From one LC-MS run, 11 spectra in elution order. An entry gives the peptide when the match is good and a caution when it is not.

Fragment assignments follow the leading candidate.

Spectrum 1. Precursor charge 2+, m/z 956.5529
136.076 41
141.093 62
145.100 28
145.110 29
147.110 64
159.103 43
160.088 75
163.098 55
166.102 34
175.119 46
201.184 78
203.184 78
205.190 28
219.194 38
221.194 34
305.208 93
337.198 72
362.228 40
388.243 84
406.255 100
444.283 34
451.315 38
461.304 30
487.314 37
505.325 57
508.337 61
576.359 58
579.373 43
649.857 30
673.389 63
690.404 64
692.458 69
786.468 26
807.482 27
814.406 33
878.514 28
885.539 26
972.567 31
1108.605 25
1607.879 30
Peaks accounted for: 451.32 = y1 +K(+304.21), 508.34 = y2 +G, 579.37 = y3 +A, 692.46 = y4 +L, 807.48 = y5 +D, 878.51 = y6 +A, 1108.61 = y8 +TE, 406.26 = b1 +(+304.21)-T, 505.33 = b2 +V, 576.36 = b3 +A, 690.40 = b4 +N, 487.31 = b2-H2O, 786.47 = b5-NH3, 305.21 = tag ion
Peptide matches:
1. (+304.21)-TVANLTEADLAGK(+304.21) selected as M+1, 0.99

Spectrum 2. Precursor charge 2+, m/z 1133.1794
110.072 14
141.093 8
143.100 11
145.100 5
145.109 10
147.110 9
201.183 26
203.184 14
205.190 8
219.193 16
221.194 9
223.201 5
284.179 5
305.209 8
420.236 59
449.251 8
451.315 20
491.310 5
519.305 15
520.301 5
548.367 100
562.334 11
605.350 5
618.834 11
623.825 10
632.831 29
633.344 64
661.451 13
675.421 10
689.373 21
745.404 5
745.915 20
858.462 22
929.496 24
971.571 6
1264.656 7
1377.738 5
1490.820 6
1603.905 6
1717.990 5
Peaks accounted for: 451.32 = y1 +K(+304.21), 548.37 = y2 +P, 661.45 = y3 +I, 420.24 = b1 +(+304.21)-D, 519.31 = b2 +V, 633.34 = b3 +N, 858.46 = b5 +PQ, 929.50 = b6 +A, 1264.66 = b9 +PTH, 632.83 = b9++, 1377.74 = b10 +I, 689.37 = b10++, 1490.82 = b11 +L, 745.92 = b11++, 1603.91 = b12 +I, 623.83 = b9-H2O++, 491.31 = a2, 605.35 = a3, 449.25 = internal PTHI, 562.33 = internal PTHIL, 675.42 = internal PTHILI, 110.07 = imm. H
Peptide matches:
1. (+304.21)-DVNPQAPTHILIIPK(+304.21) selected as M+1, 0.99

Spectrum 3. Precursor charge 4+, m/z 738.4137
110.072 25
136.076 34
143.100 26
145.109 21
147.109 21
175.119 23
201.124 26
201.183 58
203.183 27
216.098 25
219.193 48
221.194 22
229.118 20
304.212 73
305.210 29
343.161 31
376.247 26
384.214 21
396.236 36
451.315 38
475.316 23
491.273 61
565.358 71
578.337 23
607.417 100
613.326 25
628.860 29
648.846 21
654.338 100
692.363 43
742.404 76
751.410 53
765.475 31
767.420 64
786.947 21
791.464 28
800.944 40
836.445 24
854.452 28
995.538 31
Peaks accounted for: 451.32 = y1 +K(+304.21), 565.36 = y2 +N, 765.48 = y4 +SI, 376.25 = b1 +(+304.21)-A, 475.32 = b2 +V, 578.34 = b8++, 628.86 = b9++ +T, 751.41 = b12++ +STG, 800.94 = b13++ +V, 742.40 = b12-H2O++, 343.16 = internal LND, 110.07 = imm. H, 305.21 = tag ion
Peptide matches:
1. (+304.21)-AVIITHSETSTGVLNDLESINK(+304.21) selected as M+1, 0.85

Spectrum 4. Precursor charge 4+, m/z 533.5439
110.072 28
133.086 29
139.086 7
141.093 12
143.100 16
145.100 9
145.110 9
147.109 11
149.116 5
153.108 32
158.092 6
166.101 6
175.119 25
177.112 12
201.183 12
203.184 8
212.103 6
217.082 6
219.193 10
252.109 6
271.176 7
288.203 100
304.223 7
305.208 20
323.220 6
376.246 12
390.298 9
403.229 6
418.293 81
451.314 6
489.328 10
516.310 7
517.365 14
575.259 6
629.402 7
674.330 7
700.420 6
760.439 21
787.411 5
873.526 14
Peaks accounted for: 175.12 = y1 +R, 288.20 = y2 +L, 403.23 = y3 +D, 516.31 = y4 +L, 629.40 = y5 +L, 760.44 = y6 +M, 873.53 = y7 +L, 418.29 = b1 +(+304.21)-I, 517.37 = b2 +V, 158.09 = y1-NH3, 271.18 = y2-NH3, 390.30 = a1, 217.08 = internal TD, 252.11 = internal NH, 110.07 = imm. H
Peptide matches:
1. (+304.21)-IVTDGTDNHLMLLDLR selected as M+1, 0.98

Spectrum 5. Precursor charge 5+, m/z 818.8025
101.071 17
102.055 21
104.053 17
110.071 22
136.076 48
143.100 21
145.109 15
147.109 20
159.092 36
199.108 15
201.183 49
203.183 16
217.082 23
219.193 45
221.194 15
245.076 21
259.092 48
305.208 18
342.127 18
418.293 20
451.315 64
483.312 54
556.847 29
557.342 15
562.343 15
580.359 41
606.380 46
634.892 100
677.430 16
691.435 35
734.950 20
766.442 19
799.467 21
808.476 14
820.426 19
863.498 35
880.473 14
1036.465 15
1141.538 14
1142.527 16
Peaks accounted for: 451.32 = y1 +K(+304.21), 580.36 = y2 +E, 766.44 = y3 +W, 880.47 = y4 +N, 418.29 = b1 +(+304.21)-L, 483.31 = b3++ +K(+304.21)D, 556.85 = b4++ +F, 606.38 = b5++ +V, 634.89 = b6++ +G, 691.44 = b7++ +I, 734.95 = b8++ +S, 799.47 = b9++ +E, 863.50 = b10++ +Q, 562.34 = y2-H2O, 217.08 = internal SE, 245.08 = internal ED, 259.09 = internal EE, 342.13 = internal PED, 101.07 = imm. Q, 102.06 = imm. E, 104.05 = imm. M, 136.08 = imm. Y, 159.09 = imm. W
Peptide matches:
1. (+304.21)-LK(+304.21)DFVGISEQPEDEDETDYEEMNWEK(+304.21) selected as M+2, 0.95

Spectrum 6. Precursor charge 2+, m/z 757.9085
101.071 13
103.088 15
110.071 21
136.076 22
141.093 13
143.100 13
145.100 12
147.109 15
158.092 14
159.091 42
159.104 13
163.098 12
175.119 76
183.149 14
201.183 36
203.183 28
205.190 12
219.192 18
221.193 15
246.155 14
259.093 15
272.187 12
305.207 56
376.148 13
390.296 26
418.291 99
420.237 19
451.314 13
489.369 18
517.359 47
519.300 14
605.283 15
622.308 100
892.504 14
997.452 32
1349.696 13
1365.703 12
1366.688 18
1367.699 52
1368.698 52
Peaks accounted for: 175.12 = y1 +R, 622.31 = y4 +NWF, 997.45 = y7 +PYD, 418.29 = b1 +(+304.21)-L, 517.36 = b2 +V, 892.50 = b5 +PYD, 158.09 = y1-NH3, 605.28 = y4-NH3, 390.30 = a1, 489.37 = a2, 376.15 = internal PYD, 136.08 = imm. Y, 159.09 = imm. W
Peptide matches:
1. (+304.21)-LVPYDNWFR selected as M+1, 0.95

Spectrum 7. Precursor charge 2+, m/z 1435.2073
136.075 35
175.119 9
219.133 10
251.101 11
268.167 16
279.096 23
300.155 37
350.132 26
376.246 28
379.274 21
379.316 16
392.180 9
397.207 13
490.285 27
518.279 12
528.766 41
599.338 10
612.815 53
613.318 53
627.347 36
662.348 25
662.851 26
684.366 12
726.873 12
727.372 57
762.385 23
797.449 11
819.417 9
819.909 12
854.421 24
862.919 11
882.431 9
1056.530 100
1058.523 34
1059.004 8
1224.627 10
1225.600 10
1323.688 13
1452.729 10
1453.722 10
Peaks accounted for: 219.13 = y2 +LS, 518.28 = y5 +IN(+0.98)A, 376.25 = b1 +(+304.21)-A, 490.29 = b2 +N, 627.35 = b3 +H, 684.37 = b4 +G, 797.45 = b5 +L, 1056.53 = b8 +SGD, 1224.63 = b10 +PA, 1323.69 = b11 +V, 1452.73 = b12 +E, 726.87 = b12++, 762.39 = b13++ +A, 819.42 = b14++ +N, 862.92 = b15++ +S, 1058.52 = b18++ +YID, 854.42 = b15-NH3++, 251.10 = internal SY, 279.10 = internal DY, 300.16 = internal AVE, 350.13 = internal DYA, 392.18 = internal YID, 397.21 = internal PAVE, 136.08 = imm. Y, 727.37 = b12++ M+1, 1453.72 = b12 M+1
Peptide matches:
1. (+304.21)-ANHGLSGDPAVEANSYIDYAIN(+0.98)ALS selected as M+2, 0.70
2. (+304.21)-ANHGLSGDPAVEANSYIDYAINALS selected as M+3, 0.15
3. (+304.21)-ANHGLSGDPAVEAN(+0.98)SYIDYAINALS selected as M+2, 0.05
The extra dalton could be deamidation or an isotope peak.

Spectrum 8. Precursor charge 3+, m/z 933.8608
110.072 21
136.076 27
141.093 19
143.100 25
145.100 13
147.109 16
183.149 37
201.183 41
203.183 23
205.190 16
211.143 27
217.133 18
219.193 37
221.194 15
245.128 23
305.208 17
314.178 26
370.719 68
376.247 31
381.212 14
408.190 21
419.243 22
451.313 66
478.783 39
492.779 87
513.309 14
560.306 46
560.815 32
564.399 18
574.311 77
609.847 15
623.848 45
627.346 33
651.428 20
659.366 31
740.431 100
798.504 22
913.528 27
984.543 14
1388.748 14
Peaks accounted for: 451.31 = y1 +K(+304.21), 564.40 = y2 +L, 651.43 = y3 +S, 798.50 = y4 +F, 913.53 = y5 +D, 376.25 = b1 +(+304.21)-A, 513.31 = b2 +H, 627.35 = b3 +N, 314.18 = b3++, 740.43 = b4 +L, 370.72 = b4++, 419.24 = b5++ +P, 984.54 = b6 +F, 492.78 = b6++, 574.31 = b7++ +Y, 623.85 = b8++ +V, 659.37 = b9++ +A, 1388.75 = b10 +A, 183.15 = internal LP-CO, 211.14 = internal LP, 217.13 = internal PF-CO, 245.13 = internal PF, 408.19 = internal PFY, 110.07 = imm. H, 136.08 = imm. Y, 305.21 = tag ion
Peptide matches:
1. (+304.21)-AHNLPFYVAAPLSTVDFSLK(+304.21) selected as M+1, 0.99

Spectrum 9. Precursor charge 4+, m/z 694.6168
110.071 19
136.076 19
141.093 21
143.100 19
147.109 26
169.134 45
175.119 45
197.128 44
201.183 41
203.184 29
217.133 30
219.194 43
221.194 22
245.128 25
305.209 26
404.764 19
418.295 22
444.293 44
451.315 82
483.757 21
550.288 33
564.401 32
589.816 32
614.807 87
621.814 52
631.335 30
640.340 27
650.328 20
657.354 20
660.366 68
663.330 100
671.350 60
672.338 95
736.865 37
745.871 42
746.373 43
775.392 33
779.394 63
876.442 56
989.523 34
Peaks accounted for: 175.12 = y1 +R, 444.29 = y4 +GIV, 660.37 = y6 +SE, 775.39 = y7 +D, 876.44 = y8 +T, 989.52 = y9 +L, 483.76 = b5++, 621.81 = b7++ +FE, 672.34 = b8++ +T, 745.87 = b9++ +F, 663.33 = b8-H2O++, 736.87 = b9-H2O++, 746.37 = b9++ M+1
Peptide matches:
1. (+304.21)-RM(+15.99)PNFFETFPVVLTDSEGIVR selected as M+1, 0.99

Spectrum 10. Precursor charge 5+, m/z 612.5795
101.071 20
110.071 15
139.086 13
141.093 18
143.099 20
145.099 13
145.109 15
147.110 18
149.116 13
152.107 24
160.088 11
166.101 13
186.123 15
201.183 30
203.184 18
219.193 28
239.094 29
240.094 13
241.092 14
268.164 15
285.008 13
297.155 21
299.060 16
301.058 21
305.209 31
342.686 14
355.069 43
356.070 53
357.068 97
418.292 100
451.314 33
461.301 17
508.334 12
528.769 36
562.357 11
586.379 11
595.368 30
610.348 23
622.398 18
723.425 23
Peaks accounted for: 451.31 = y1 +K(+304.21), 595.37 = y3 +GS, 418.29 = b1 +(+304.21)-I, 586.38 = b3 +PA, 622.40 = b6++ +QPK(+304.21), 101.07 = imm. Q, 305.21 = tag ion
Peptide matches:
1. (+304.21)-IPAQPK(+304.21)PGLINVLVEITAGSK(+304.21) selected as M+1, 0.50
2. (+304.21)-IPAQPK(+304.21)PGLIN(+0.98)VLVEITAGSK(+304.21), 0.20
The extra dalton could be deamidation or an isotope peak.

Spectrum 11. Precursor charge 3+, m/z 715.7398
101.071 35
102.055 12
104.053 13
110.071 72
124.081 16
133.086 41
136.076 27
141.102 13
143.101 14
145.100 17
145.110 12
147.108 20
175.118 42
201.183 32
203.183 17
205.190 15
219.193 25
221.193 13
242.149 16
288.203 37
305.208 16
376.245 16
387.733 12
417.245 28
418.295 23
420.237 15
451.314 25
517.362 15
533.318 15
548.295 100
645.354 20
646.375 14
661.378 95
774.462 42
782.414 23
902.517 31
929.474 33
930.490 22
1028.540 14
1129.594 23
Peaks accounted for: 175.12 = y1 +R, 288.20 = y2 +L, 417.25 = y3 +E, 645.35 = y5 +LD, 782.41 = y6 +H, 929.47 = y7 +F, 1028.54 = y8 +V, 1129.59 = y9 +T, 376.25 = b1 +(+304.21)-A, 548.30 = b3 +GD, 661.38 = b4 +I, 774.46 = b5 +I, 902.52 = b6 +Q, 242.15 = internal IQ, 101.07 = imm. Q, 102.06 = imm. E, 110.07 = imm. H
Peptide matches:
1. (+304.21)-AGDIIQITVFHLDELR selected as M+1, 0.99

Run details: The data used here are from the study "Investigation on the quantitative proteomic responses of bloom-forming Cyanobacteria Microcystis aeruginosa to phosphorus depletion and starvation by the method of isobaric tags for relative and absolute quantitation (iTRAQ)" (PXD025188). Derived from Microcystis aeruginosa. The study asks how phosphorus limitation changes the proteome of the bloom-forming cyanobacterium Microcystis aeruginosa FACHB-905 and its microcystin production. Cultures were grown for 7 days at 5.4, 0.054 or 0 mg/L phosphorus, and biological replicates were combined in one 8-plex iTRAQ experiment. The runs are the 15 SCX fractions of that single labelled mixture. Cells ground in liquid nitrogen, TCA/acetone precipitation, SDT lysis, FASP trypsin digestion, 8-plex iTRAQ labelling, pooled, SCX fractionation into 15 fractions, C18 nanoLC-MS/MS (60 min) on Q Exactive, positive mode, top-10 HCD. Proteins were digested with trypsin. Acquired on Q Exactive HF with HCD.